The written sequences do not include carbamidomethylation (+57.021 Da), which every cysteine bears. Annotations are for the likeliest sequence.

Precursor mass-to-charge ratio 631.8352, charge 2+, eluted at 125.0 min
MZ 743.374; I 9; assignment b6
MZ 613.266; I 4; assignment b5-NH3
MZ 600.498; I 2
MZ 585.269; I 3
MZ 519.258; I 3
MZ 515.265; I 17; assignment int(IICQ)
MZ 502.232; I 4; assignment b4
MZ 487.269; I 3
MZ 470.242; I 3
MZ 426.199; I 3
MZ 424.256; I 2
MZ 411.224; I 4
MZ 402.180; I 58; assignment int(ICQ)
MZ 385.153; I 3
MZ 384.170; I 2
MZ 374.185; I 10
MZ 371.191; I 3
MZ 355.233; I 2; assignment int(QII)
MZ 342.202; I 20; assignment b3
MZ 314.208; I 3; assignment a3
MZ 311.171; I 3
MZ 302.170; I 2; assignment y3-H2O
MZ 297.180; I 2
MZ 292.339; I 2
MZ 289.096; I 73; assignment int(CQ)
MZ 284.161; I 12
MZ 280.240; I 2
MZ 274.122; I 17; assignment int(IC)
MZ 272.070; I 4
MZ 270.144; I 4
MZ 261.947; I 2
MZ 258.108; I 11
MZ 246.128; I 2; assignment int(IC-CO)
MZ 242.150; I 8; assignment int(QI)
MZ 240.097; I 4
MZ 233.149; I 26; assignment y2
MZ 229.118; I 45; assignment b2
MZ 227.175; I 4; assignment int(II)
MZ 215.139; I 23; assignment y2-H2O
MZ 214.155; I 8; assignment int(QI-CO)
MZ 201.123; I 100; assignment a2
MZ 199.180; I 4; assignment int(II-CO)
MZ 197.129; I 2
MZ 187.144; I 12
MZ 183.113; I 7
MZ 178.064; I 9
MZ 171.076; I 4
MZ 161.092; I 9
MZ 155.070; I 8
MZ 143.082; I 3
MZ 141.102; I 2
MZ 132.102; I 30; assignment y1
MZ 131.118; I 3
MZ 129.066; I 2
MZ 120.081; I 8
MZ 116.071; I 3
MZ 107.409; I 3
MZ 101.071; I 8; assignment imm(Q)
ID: DIICQIISSTI
Conf.: almost certain
Modifications: only the fixed ones
Precursor error: -2.3 ppm
Backbone bonds with an ion: 6 of 10
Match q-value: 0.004
Species: Saccharomyces cerevisiae
Residues whose order the peaks leave open: D1-I2, Q5-I6, I7-S9

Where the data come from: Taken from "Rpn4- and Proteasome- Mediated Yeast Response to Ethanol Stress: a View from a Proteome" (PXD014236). The sample is from Saccharomyces cerevisiae. Sample conditions: medium: YPD. For digestion, trypsin was used. Mass spectrometer used: Q Exactive HF.